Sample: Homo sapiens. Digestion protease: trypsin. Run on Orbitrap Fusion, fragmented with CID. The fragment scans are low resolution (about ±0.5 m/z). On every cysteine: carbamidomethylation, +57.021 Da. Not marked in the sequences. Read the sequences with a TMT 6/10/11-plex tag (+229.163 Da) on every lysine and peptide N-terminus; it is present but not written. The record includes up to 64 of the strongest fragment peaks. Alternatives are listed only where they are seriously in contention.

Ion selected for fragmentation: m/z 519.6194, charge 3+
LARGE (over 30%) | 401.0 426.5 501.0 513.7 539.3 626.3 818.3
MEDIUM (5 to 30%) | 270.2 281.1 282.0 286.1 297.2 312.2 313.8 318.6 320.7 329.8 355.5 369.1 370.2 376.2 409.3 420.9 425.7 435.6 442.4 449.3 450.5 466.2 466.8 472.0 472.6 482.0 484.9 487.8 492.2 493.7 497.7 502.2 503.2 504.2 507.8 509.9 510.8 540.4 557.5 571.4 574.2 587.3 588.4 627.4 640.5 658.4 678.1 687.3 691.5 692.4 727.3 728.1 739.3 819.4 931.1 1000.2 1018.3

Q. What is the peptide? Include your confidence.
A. VLESCLSLGGHR
Certainty: secure, 99%
Runners-up: n/a

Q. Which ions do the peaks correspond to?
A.
426.5 → y4
626.3 → y6
513.7 → parent-H2O+++
501.0 → b7-H2O++
818.3 → b5
539.3 → y5
509.9 → b7++
329.8 → y9+++ or b4++
571.4 → b3
627.4 → y6 13C
739.3 → y7
369.1 → y3
442.4 → b2
313.8 → y6++
493.7 → y9++
658.4 → b4
466.2 → b6++
819.4 → b5 13C
540.4 → y5 13C
312.2 → y2
1018.3 → b7
270.2 → y5++

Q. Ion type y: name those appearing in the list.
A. y2, y3, y4, y5, y6, y7 and y9.

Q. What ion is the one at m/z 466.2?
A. Ion: b6++. m/z: 466.2. Corresponds to the first 6 residues (VLESCL), charge 2+.